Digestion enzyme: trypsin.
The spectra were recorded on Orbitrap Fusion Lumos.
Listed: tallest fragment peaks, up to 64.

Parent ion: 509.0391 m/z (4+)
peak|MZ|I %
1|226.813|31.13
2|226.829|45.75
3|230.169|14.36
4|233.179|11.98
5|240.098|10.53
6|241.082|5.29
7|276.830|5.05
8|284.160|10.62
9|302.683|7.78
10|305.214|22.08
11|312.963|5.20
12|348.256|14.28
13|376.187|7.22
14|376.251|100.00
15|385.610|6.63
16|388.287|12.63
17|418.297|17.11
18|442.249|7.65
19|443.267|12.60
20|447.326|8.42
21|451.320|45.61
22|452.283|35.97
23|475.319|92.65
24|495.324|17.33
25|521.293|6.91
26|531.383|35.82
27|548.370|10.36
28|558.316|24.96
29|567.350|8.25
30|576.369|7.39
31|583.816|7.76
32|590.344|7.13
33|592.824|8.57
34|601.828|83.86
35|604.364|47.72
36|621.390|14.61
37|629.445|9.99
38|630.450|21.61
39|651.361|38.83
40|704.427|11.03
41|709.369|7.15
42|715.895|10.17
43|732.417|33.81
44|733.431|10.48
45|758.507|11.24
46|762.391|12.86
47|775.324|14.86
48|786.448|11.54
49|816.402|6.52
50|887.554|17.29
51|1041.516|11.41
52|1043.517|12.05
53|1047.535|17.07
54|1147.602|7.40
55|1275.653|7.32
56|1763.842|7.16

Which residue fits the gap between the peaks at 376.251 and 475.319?
Between the peaks lies a gap of 99.068, matching valine (V), for which the residue mass is 99.068.

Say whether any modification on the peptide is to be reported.
Yes. Modification list: a TMTpro tag on the N-terminus and a TMTpro tag on K12.

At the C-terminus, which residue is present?
That is lysine (K).

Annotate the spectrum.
[(451.320, "y1 +K(+304.21)"), (443.267, "y4²⁺ +MFR"), (558.316, "y6²⁺ +TE"), (601.828, "y7²⁺ +S"), (651.361, "y8²⁺ +V"), (376.251, "b1 +(+304.21)-A"), (475.319, "b2 +V"), (604.364, "b3 +E"), (732.417, "b4 +Q"), (592.824, "y7-H2O²⁺"), (348.256, "a1"), (447.326, "a2"), (576.369, "a3"), (704.427, "a4"), (305.214, "tag ion")]

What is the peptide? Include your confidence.
(+304.21)-AVEQVSTEMFRK(+304.21)
Confidence: firm, 99%